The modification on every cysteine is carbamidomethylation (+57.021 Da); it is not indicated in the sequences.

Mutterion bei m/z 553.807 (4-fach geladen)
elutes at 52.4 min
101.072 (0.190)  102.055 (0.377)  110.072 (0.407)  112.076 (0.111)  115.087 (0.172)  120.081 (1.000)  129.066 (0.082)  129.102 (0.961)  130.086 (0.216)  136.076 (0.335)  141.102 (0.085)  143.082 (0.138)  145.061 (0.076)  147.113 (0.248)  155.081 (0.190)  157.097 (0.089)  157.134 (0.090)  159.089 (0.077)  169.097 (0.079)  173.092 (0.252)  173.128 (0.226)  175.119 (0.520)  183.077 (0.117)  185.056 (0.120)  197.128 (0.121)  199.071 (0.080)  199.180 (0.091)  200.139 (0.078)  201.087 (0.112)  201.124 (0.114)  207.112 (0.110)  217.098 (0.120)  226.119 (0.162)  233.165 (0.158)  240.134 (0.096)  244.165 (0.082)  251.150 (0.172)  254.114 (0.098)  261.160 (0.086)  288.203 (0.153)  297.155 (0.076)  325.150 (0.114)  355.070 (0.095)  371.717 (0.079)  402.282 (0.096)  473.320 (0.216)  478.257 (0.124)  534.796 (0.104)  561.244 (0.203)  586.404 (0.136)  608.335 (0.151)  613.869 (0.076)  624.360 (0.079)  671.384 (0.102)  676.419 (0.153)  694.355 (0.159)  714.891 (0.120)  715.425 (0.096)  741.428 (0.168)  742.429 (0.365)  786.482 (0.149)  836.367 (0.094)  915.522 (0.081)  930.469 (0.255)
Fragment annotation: 101.07 [imm. Q], 102.06 [a1], 173.09 [a2], 175.12 [y1], 183.08 [b2-H2O], 201.09 [b2], 254.11 [b3-H2O], 325.15 [b4-H2O], 402.28 [y3], 473.32 [y4], 586.40 [y5], 671.38 [y18+++], 786.48 [y7], 915.52 [y8]
Likeliest peptide: EAAAATQKRQELEAELAKVR (90%)
Formula: C93H162N30O32
Theoretical neutral mass: 2211.1971 Da
Intensity explained: 23%
Bond coverage: 7 of 19
Protein match: Plectin (PLEC, Q15149)
Organism: Homo sapiens

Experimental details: The sample was taken from Homo sapiens. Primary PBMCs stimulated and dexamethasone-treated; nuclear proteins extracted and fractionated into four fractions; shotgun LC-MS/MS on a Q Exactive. Sample conditions: material: peripheral blood mononuclear cells; treatment: inflammatory stimulation plus dexamethasone; extract: nuclear proteins; method: Q Exactive LC-MS/MS. The digestion used trypsin. Fragmentation was done with HCD.